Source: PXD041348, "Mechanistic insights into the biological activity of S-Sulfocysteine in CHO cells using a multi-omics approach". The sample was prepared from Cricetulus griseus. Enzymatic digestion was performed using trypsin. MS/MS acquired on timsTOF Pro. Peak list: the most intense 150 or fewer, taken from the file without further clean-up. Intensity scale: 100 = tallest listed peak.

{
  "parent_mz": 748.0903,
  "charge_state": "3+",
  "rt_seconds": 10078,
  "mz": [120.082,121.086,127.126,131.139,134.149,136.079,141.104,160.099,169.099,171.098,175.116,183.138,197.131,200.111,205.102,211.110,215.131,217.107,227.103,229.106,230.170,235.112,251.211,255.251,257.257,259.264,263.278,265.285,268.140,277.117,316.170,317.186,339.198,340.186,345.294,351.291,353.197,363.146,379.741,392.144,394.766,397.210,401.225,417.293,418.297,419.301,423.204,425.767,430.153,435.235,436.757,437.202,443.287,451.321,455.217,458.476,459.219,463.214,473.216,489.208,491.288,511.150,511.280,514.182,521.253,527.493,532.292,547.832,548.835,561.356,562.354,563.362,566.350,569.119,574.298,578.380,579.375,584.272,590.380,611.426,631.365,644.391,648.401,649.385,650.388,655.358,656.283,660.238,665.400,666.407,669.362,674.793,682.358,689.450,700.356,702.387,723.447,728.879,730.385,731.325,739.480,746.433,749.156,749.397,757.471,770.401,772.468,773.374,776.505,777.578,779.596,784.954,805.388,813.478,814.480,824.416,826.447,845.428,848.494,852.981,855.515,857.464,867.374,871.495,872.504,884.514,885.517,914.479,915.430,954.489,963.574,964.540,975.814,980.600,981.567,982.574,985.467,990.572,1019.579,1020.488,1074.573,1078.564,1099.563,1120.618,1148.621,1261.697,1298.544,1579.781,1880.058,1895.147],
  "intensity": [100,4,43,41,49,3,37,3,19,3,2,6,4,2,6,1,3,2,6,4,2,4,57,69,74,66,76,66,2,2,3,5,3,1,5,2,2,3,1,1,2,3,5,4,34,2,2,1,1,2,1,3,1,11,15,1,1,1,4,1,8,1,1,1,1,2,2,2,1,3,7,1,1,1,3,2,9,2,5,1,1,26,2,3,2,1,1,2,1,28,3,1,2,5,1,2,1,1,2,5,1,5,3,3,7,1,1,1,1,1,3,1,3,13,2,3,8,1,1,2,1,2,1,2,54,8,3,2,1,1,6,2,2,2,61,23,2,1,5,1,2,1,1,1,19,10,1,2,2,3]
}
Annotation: 451.321 (y1), 579.375 (y2), 666.407 (y3), 813.478 (y4), 884.514 (y5), 981.567 (y6), 491.288 (y6++), 547.832 (y7++), 418.297 (b1), 644.391 (b3), 757.471 (b4), 872.504 (b5), 1019.579 (b6), 1148.621 (b7), 1261.697 (b8), 562.354 (y2-NH3), 648.401 (y3-H2O), 649.385 (y3-NH3), 964.540 (y6-NH3), 1120.618 (a7), 340.186 (internal-PEL), 392.144 (internal-DFE), 731.325 (internal-PELDFE), 120.082 (imm F), 127.126 (reporter), 131.139 (reporter), 134.149 (reporter), 121.086 (imm F M+1), 419.301 (b1 M+1), 563.362 (y2-NH3 M+1), 650.388 (y3-NH3 M+1), 814.480 (y4 M+1), 885.517 (y5 M+1), 982.574 (y6 M+1)
Plausible peptides: {"(tmtpro)-IPELDFEIPAFSQK(tmtpro)": "very high, 99%"}
Elemental formula: C93[13C]14H166N18[15N]4O29; Theoretical neutral mass: 2241.2542 Da; Error: -2.3 ppm; Intensity explained: 45%; Cleavages seen: 12 of 13; Order taken from the database: P2-E3